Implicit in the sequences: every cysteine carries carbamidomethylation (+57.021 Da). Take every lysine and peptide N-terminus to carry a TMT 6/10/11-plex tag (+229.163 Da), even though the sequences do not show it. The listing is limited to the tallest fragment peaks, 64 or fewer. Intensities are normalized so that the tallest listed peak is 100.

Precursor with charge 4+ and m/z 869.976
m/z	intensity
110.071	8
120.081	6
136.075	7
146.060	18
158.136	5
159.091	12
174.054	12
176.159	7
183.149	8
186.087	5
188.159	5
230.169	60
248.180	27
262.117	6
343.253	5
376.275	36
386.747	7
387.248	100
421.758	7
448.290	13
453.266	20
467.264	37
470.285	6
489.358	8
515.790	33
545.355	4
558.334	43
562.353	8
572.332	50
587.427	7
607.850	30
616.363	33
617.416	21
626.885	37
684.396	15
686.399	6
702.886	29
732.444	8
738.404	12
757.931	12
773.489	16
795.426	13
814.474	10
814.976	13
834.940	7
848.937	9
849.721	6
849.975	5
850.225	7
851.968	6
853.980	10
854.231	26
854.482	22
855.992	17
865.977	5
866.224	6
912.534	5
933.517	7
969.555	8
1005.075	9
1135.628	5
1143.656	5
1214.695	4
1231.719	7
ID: KADCPIAW[+3.9949]ANLM[+15.9949]LFDYKDQLK 0.90
Modifications: oxidation to kynurenine on W8 and oxidation on M12; Bond coverage: 19 of 20; Measured neutral mass: 3475.875 Da; Residues whose order the peaks leave open: A2-D3
Assignments:
110.071	8	unknown
120.081	6	F immonium
136.075	7	Y immonium
146.060	18	unknown
158.136	5	unknown
159.091	12	W immonium
174.054	12	unknown
176.159	7	unknown
183.149	8	unknown
186.087	5	int AN
188.159	5	unknown
230.169	60	cleaved tag
248.180	27	unknown
262.117	6	int AW[+3.9949]
343.253	5	unknown
376.275	36	y1
386.747	7	unknown
387.248	100	b3^2
421.758	7	unknown
448.290	13	unknown
453.266	20	unknown
467.264	37	b4^2
470.285	6	unknown
489.358	8	y2
515.790	33	b5^2
545.355	4	y5^2
558.334	43	unknown
562.353	8	unknown
572.332	50	b6^2
587.427	7	b1
607.850	30	b7^2
616.363	33	unknown
617.416	21	y3
626.885	37	y6^2
684.396	15	y7^2
686.399	6	unknown
702.886	29	b8^2
732.444	8	y4
738.404	12	b9^2
757.931	12	y8^2
773.489	16	b3
795.426	13	b10^2
814.474	10	y9^2
814.976	13	y9^2+i
834.940	7	unknown
848.937	9	unknown
849.721	6	unknown
849.975	5	unknown
850.225	7	unknown
851.968	6	b11^2
853.980	10	parent-CH4SO^4
854.231	26	parent-CH4SO^4+i
854.482	22	parent-CH4SO^4+2i
855.992	17	unknown
865.977	5	unknown
866.224	6	unknown
912.534	5	unknown
933.517	7	b4
969.555	8	unknown
1005.075	9	unknown
1135.628	5	unknown
1143.656	5	b6
1214.695	4	b7
1231.719	7	unknown

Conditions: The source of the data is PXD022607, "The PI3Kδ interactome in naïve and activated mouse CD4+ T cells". The analysed material came from Mus musculus. Conditions of this sample: material: CD4+ T cell blasts; extract: streptavidin affinity purification; mixed: p110δ-AviTag vs control pull-down, unstimulated vs TCR-stimulated. Digestion of the proteins employed trypsin. These are HCD spectra acquired on Q Exactive Plus.